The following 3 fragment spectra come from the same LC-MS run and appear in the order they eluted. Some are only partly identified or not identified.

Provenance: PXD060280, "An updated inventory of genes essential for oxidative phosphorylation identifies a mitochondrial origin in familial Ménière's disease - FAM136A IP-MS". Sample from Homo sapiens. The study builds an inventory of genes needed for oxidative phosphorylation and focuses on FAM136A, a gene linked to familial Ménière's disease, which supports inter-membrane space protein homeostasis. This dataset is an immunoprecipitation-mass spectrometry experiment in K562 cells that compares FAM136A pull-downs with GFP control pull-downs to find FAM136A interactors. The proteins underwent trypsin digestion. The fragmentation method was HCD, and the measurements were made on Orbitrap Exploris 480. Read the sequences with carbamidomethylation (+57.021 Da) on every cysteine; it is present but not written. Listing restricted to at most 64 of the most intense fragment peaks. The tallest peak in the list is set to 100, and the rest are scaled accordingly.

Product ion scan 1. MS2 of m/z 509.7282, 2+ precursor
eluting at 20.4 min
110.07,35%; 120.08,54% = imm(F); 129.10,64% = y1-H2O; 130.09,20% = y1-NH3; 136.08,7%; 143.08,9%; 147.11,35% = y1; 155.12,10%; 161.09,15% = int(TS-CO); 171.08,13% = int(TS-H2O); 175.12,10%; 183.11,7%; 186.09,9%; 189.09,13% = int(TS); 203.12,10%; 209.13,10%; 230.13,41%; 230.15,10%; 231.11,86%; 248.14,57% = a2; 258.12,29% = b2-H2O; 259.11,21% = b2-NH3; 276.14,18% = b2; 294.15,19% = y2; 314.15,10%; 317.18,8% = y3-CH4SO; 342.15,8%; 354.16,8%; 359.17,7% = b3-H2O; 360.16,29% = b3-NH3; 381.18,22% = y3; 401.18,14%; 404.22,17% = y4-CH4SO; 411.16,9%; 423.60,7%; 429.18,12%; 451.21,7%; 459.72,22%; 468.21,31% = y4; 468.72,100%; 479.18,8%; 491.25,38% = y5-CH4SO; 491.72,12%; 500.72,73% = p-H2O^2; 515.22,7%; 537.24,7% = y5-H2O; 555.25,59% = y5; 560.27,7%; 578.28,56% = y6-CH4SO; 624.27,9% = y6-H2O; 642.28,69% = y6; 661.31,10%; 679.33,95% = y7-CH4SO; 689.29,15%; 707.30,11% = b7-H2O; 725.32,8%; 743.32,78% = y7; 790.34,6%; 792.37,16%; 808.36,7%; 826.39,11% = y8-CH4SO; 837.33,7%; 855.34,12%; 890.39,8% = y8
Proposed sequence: QFTSSSSM[Oxidation]K 0.99
Precursor error: -1.8 ppm | Intensity explained: 64%

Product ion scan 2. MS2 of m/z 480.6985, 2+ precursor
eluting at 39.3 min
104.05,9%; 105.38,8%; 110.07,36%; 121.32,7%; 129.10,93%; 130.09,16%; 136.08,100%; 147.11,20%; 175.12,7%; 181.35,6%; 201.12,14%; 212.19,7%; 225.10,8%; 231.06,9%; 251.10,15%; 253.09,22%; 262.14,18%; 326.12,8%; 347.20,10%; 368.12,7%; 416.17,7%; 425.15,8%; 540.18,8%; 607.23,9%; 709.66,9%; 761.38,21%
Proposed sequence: none found

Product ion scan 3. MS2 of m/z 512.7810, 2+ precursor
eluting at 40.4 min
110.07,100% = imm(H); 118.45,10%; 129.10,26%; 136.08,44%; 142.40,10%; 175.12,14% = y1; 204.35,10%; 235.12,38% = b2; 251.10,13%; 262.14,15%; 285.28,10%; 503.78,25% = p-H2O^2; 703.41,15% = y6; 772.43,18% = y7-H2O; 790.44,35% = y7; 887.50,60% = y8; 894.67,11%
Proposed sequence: HPSTNSLLR 0.90
Precursor error: +1.3 ppm | Intensity explained: 67% | Species: Homo sapiens